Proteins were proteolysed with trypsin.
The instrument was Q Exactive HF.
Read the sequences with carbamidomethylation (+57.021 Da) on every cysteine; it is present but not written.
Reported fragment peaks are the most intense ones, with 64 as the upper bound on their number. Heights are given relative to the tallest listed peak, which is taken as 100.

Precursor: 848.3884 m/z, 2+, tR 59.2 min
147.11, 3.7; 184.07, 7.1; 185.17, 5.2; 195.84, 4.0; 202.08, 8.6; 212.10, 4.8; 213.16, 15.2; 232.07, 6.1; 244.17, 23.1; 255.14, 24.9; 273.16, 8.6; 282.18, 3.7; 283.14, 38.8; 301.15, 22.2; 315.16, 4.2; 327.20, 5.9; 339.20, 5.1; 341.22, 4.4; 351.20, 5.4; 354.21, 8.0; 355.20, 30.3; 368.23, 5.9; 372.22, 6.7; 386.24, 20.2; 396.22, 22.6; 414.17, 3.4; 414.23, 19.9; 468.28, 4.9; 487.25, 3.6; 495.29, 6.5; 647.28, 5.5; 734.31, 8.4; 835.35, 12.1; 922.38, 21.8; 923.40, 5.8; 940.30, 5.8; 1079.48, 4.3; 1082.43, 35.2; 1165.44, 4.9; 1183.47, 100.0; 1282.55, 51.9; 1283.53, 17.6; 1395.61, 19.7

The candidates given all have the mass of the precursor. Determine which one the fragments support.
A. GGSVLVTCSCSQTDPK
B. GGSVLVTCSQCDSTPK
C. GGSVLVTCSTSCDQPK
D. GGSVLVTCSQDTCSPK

Candidate C. Looking at matched b and y ions, we get 11 for A, 11 for B, 15 for C and 11 for D.

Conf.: 99%
Identified fragments: 147.11 [y_1]; 244.17 [y_2]; 372.22 [y_3]; 487.25 [y_4]; 647.28 [y_5]; 734.31 [y_6]; 835.35 [y_7]; 922.38 [y_8]; 1082.43 [y_9]; 1183.47 [y_10]; 1282.55 [y_11]; 1395.61 [y_12]; 202.08 [b_3]; 301.15 [b_4]; 414.23 [b_5]; 354.21 [y_3-H2O]; 355.20 [y_3-NH3]; 1165.44 [y_10-H2O]; 184.07 [b_3-H2O]; 283.14 [b_4-H2O]; 396.22 [b_5-H2O]; 495.29 [b_6-H2O]; 273.16 [a_4]; 386.24 [a_5]; 185.17 [int(VL-CO)]; 213.16 [int(VL)]